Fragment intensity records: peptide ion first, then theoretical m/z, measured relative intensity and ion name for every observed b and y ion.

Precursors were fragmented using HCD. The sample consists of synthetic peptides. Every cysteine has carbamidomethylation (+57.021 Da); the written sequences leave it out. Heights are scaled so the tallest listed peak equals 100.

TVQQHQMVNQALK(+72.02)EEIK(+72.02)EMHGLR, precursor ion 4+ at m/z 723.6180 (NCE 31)
175.119   59% y(1)
201.123   66% b(2)
288.203   8% y(2)
307.166   9% y(5)^2+
329.182   37% b(3)
345.224   56% y(3)
361.683   14% b(6)^2+
371.687   3% y(6)^2+
427.203   19% b(7)^2+
471.745   21% y(7)^2+
476.737   7% b(8)^2+
482.283   64% y(4)
505.261   12% y(11)^3+
528.287   33% y(8)^2+
533.759   4% b(9)^2+
542.956   14% y(12)^3+
566.635   2% y(13)^3+
592.808   13% y(9)^2+
594.299   22% b(5)
597.788   18% b(10)^2+
613.324   52% y(5)
633.306   14% b(11)^2+
657.330   55% y(10)^2+
680.358   36% y(16)^3+
717.369   8% b(17)^3+
722.358   100% b(6)
724.038   8% y(17)^3+
742.366   61% y(6)
757.388   61% y(11)^2+
760.383   4% b(18)^3+
789.906   4% b(13)^2+
813.930   61% y(12)^2+
849.448   44% y(13)^2+
853.398   45% b(7)
897.783   5% y(21)^3+
913.477   8% y(14)^2+
942.483   78% y(7)
952.467   56% b(8)
970.499   21% y(15)^2+
975.491   3% b(16)^2+
1020.033   8% y(16)^2+
1055.567   25% y(8)
1066.510   10% b(9)
1075.549   7% b(17)^2+
1184.609   27% y(9)
1194.568   2% b(10)
1302.631   16% b(21)^2+
1313.652   28% y(10)
1378.690   6% b(12)
1395.705   8% y(22)^2+
1513.768   8% y(11)
1626.852   4% y(12)
1697.889   4% y(13)

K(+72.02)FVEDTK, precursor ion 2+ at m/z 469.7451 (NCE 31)
147.113   50% y(1)
248.160   100% y(2)
346.169   2% b(5)^2+
348.192   42% b(2)
363.187   23% y(3)
447.260   28% b(3)
492.230   26% y(4)
576.303   14% b(4)
591.298   67% y(5)
691.330   12% b(5)
738.367   51% y(6)
792.377   1% b(6)

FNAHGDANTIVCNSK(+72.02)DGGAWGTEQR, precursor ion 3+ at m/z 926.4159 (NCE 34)
175.119   35% y(1)
303.178   38% y(2)
432.220   11% y(3)
464.699   20% b(9)^2+
470.215   13% b(4)
533.268   12% y(4)
590.289   86% y(5)
642.263   10% b(6)
713.300   24% b(7)
776.369   49% y(6)
827.343   29% b(8)
847.406   23% y(7)
904.427   33% y(8)
928.391   59% b(9)
961.449   100% y(9)
1041.475   49% b(10)
1076.476   65% y(10)
1140.543   38% b(11)
1276.592   32% y(11)
1363.624   21% y(12)

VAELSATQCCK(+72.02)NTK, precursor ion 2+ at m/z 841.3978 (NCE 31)
147.113   13% y(1)
171.113   100% b(2)
248.160   9% y(2)
300.155   89% b(3)
362.203   11% y(3)
413.239   13% b(4)
500.271   5% b(5)
562.320   14% y(4)
571.309   6% b(6)
635.282   1% y(10)^2+
672.356   1% b(7)
800.415   1% b(8)

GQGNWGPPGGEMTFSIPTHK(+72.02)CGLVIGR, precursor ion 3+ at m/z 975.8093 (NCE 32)
175.119   17% y(1)
186.087   25% b(2)
232.140   15% y(2)
243.109   6% b(3)
345.224   7% y(3)
357.152   13% b(4)
387.718   1% y(7)^2+
444.293   5% y(4)
543.231   14% b(5)
557.377   1% y(5)
600.253   7% b(6)
614.398   8% y(6)
697.305   1% b(7)
794.358   1% b(8)
851.379   1% b(9)
944.992   1% y(16)^2+
1038.024   1% y(18)^2+
1066.535   4% y(19)^2+
1163.588   1% y(21)^2+
1168.484   1% b(12)
1192.099   100% y(22)^2+
1291.102   1% b(24)^2+
1342.160   1% y(24)^2+
1370.670   2% y(25)^2+
1509.821   1% y(13)
1713.769   1% b(17)